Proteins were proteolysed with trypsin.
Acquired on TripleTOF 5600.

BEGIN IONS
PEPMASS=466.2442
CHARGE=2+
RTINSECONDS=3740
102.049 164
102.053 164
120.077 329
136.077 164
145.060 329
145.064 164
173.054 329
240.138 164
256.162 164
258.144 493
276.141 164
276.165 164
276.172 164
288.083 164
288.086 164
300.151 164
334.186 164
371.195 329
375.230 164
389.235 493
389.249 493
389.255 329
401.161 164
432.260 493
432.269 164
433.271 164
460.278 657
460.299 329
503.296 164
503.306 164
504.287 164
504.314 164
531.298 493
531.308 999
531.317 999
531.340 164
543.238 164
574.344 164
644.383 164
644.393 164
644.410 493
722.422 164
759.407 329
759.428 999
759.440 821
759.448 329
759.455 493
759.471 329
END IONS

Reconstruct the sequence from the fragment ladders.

Precursor: m/z 466.2442; charge: 2+; neutral mass: 930.474 Da.

The y series is read from the C-terminus and starts from water plus a proton (19.018):
y 389.235: +370.217 = a gap, not read here
y 460.278: +71.043 = A
y 531.317: +71.039 = A
y 644.393: +113.076 = L/I
y 759.428: +115.035 = D
Delta mass, final y ion to intact peptide (MH+): 172.05 = maybe D + G; order not shown

The b series goes from the N-terminus, and its starting value is a proton (1.007):
b 173.054: +172.047 = maybe D + G; order not shown
b 288.083: +115.029 = D
b 401.161: +113.078 = L/I
b 543.238: +142.077 = tentatively A + A
Going from the last b ion to the whole peptide (MH+ minus water): 370.23 = a gap, not read here

Partial sequence: [172.047]DLAA[370.217]. Mass does not tell L from I, so L stands for either.

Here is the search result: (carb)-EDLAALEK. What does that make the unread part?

172.047 = (carb)-E (calculated 172.048)
370.217 = LEK (calculated 370.222)
Calculated mass 930.466 Da; observed 930.474 Da.

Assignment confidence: probable, 90%
Peak identities: 145.060 = a1; 173.054 = b1; 258.144 = y2-H2O; 288.083 = b2; 389.235 = y3; 401.161 = b3; 460.278 = y4; 531.317 = y5; 543.238 = b5; 644.393 = y6; 759.428 = y7